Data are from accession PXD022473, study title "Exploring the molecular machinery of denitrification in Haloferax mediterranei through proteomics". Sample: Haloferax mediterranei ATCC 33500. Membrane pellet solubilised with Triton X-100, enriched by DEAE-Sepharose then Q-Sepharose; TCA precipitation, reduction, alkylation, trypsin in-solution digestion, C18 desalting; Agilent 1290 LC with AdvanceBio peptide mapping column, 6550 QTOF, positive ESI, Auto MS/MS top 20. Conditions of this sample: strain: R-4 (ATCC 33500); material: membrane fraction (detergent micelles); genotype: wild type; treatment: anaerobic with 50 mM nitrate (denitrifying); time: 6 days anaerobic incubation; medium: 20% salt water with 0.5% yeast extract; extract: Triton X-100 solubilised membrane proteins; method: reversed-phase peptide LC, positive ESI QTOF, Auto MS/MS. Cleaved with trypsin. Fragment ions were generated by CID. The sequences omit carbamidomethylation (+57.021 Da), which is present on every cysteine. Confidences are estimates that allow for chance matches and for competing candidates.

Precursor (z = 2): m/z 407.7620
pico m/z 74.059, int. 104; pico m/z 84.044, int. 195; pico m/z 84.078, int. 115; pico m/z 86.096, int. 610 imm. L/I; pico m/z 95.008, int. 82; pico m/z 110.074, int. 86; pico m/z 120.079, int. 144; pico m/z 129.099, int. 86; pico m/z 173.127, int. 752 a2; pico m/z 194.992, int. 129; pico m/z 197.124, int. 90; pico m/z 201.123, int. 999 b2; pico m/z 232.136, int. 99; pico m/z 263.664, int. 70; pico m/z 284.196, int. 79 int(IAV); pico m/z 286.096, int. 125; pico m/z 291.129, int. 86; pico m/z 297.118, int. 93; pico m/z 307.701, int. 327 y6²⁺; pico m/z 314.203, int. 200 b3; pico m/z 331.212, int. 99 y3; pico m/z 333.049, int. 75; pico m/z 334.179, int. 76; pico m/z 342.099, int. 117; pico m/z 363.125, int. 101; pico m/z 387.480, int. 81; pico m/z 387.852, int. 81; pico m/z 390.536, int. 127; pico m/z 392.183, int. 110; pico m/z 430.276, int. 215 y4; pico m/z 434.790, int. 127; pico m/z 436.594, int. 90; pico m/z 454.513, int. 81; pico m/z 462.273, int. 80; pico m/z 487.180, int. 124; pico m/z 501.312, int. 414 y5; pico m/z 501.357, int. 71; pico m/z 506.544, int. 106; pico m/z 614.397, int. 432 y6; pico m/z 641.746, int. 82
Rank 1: SLIAVVGR 95%
Molecular formula: C36H67N11O10 | Share of listed intensity explained: 58% | Bond coverage: 4 of 7 | Neutral mass: 813.509 Da | Order not shown by the fragments: S1-L2, V6-R8